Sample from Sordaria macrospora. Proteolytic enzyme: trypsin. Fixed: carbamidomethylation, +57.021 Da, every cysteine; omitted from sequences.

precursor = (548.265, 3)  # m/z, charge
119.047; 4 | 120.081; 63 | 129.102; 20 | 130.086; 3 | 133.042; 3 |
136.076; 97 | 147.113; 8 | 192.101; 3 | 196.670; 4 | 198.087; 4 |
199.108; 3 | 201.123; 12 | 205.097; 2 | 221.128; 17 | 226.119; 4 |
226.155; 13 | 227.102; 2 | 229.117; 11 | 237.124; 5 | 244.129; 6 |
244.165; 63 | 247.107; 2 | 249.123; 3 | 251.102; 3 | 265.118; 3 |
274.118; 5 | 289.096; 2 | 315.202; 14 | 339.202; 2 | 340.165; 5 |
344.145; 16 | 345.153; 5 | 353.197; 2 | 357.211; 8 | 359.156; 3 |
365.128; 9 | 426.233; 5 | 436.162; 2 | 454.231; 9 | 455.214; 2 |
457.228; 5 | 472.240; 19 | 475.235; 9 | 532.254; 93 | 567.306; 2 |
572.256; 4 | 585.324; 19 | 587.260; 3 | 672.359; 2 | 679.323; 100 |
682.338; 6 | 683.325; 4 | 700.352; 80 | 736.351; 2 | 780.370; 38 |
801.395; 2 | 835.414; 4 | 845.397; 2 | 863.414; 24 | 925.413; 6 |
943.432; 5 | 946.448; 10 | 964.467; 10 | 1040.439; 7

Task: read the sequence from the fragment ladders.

Precursor record: m/z 548.265 | charge 3+ | neutral mass 1641.773 Da.

y series, read from the C-terminus, beginning at water plus a proton (19.018):
y1 147.113: +128.095 = K
y2 244.165: +97.052 = P
y3 315.202: +71.037 = A
y4 475.235: +160.033 = C(+57.02)
y5 532.254: +57.019 = G
y6 679.323: +147.069 = F
y7 780.370: +101.047 = T
y8 943.432: +163.062 = Y
Gap between the last y ion and the whole peptide (MH+): 699.35 = unidentified residues

In the b series, reading runs from the N-terminus and begins at a proton (1.007):
b2 244.129: +243.122 = a gap consistent with D + K, or R + S
b3 357.211: +113.082 = L/I
b4 472.240: +115.029 = D
b5 585.324: +113.084 = L/I
b6 700.352: +115.028 = D
b7 863.414: +163.062 = Y
b8 964.467: +101.053 = T

That gives <243.122>LDLDYTFGCAPK; these steps do not settle the rest. L is written for L/I.

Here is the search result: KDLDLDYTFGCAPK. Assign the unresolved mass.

243.122 Da is KD, whose residues add up to 243.122.
The peptide's calculated mass is 1641.771 Da.

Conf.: confident
Interpreted peaks:
y1 147.11
y2 244.17
y3 315.20
y4 475.24
y5 532.25
y6 679.32
y6^2 340.17
y7 780.37
y8 943.43
b2 244.13
b3 357.21
b4 472.24
b5 585.32
b6 700.35
b7 863.41
b8 964.47
y1-H2O 129.10
y1-NH3 130.09
y2-H2O 226.16
b2-H2O 226.12
b2-NH3 227.10
b3-H2O 339.20
b4-H2O 454.23
b4-NH3 455.21
b6-H2O 682.34
b6-NH3 683.33
b7-H2O 845.40
b8-H2O 946.45
a6 672.36
a7 835.41
internal DL-CO 201.12
internal FG 205.10
internal TF-CO 221.13
internal DL 229.12
internal YT-CO 237.12
internal YT-H2O 247.11
internal TF 249.12
internal YT 265.12
internal GCA 289.10
internal DLD 344.15
internal FGC 365.13
internal FGCA 436.16
internal DLDL 457.23
imm F 120.08
imm C(cam) 133.04
imm Y 136.08